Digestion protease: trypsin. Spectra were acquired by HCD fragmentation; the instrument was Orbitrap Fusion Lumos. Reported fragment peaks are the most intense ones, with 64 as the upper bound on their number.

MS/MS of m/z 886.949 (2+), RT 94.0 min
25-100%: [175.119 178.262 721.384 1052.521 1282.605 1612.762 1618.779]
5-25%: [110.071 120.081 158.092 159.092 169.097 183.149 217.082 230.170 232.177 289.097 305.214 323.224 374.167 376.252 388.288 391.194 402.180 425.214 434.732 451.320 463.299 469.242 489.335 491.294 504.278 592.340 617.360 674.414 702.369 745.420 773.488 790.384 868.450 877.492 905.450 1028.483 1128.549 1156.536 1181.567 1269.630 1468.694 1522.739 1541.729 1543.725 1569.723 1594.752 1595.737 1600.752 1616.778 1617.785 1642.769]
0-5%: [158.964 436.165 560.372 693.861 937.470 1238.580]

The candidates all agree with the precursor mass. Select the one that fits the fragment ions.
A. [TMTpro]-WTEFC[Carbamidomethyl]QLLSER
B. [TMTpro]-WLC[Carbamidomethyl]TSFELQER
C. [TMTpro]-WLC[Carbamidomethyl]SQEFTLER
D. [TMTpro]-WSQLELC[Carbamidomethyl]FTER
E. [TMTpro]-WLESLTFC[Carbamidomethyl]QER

A: [TMTpro]-WTEFC[Carbamidomethyl]QLLSER. Per candidate, the matched b and y ions number 16 for A, 3 for B, 3 for C, 3 for D and 3 for E.

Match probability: 99%
Annotation:
1282.61	y10
175.12	y1
721.38	b3
1052.52	y8
305.21	whole tag
491.29	b1
868.45	b4
463.30	a1
1156.54	b6
120.08	imm(F)
1028.48	b5
1181.57	y9
504.28	y4
1269.63	b7
592.34	b2
391.19	y3
905.45	y7
402.18	int(C[Carbamidomethyl]QL)
374.17	y3-NH3
745.42	y6
158.09	y1-NH3
159.09	imm(W)
1128.55	a6
617.36	y5
436.17	int(FC[Carbamidomethyl]Q)